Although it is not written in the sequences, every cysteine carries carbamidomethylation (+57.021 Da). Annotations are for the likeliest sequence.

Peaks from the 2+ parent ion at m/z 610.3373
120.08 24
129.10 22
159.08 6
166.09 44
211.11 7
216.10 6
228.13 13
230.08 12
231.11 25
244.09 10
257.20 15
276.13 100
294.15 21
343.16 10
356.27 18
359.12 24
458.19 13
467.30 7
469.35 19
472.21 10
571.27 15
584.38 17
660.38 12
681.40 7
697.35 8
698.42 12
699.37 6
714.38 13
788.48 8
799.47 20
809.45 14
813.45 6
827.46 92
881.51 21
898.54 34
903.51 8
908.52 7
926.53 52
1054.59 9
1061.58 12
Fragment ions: 166.09 [y1 +F]; 294.15 [y2 +Q]; 257.20 [b2 +KK]; 356.27 [b3 +V]; 469.35 [b4 +I]; 584.38 [b5 +D]; 698.42 [b6 +N]; 827.46 [b7 +E]; 926.53 [b8 +V]; 1054.59 [b9 +Q]; 276.13 [y2-H2O]; 681.40 [b6-NH3]; 809.45 [b7-H2O]; 908.52 [b8-H2O]; 799.47 [a7]; 898.54 [a8]; 216.10 [int NE-CO]; 228.13 [int VQ]; 230.08 [int DN]; 244.09 [int NE]; 343.16 [int IDN]; 359.12 [int DNE]; 458.19 [int DNEV]; 472.21 [int IDNE]; 120.08 [immonium F]
Peptide: KKVIDNEVQF (very high)
Theoretical neutral mass: 1218.6608 Da | Precursor mass error: -0.6 ppm | Explained intensity: 78% | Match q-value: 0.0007 | Organism: Caenorhabditis elegans | Residues the ladder does not order: none

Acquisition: The sample derives from Caenorhabditis elegans. Sample conditions: strain: syp-4::ha(ie29); gfp::cosa-1(meIs8); genotype: HA-tagged SYP-4, GFP-tagged COSA-1; material: meiotic nuclei from germline; time: young adult (48 hours after L1); medium: peptone-enriched nematode growth medium with E. coli OP50; treatment: bait: anti-HA antibody (SYP-4::HA); extract: anti-HA immunoprecipitation, in-gel digestion. Enzyme used for proteolysis: chymotrypsin.